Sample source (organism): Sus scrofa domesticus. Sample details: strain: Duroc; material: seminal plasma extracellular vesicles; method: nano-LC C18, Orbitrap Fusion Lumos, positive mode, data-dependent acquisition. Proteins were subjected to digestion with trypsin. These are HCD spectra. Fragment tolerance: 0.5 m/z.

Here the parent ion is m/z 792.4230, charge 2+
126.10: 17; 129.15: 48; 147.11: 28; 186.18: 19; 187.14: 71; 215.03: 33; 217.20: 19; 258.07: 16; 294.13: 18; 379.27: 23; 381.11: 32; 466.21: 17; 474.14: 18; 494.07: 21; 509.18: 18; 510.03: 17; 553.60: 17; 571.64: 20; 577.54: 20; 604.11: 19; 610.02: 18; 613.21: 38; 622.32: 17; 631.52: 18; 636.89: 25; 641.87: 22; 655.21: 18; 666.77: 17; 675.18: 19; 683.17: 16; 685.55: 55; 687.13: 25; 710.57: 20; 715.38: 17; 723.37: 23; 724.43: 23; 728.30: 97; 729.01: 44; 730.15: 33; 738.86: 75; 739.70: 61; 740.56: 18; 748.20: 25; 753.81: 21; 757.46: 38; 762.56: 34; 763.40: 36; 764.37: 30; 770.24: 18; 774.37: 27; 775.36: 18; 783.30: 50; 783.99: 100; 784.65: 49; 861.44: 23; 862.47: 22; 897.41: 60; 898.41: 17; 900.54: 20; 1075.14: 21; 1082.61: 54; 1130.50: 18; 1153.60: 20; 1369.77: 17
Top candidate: TLSEAGKSTSIQSFK (0.99)
Modifications: none; Molecular formula: C68H114N18O25; Calculated monoisotopic mass: 1582.8203 Da; Mass error: +7.1 ppm; Intensity explained: 35%; Cleavages seen: 11 of 14; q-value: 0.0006; Precursor neutral mass: 1582.831 Da; Residues whose order the peaks leave open: T1-L2, G6-K7, T9-S10
Assignments: 187.14 -> a2 | 897.41 -> y8 | 685.55 -> y13 2+ | 1082.61 -> y10 | 783.30 -> prec-H2O 2+ | 129.15 -> y1-H2O | 215.03 -> b2 | 381.11 -> y3 | 147.11 -> y1 | 774.37 -> b8 | 687.13 -> b7 | 641.87 -> y12 2+ | 1153.60 -> y11 | 577.54 -> y11 2+ | 509.18 -> y4 | 294.13 -> y2 | 474.14 -> a5 | 775.36 -> b8 M+1 | 898.41 -> y8 M+1 | 622.32 -> y5 | 1369.77 -> y13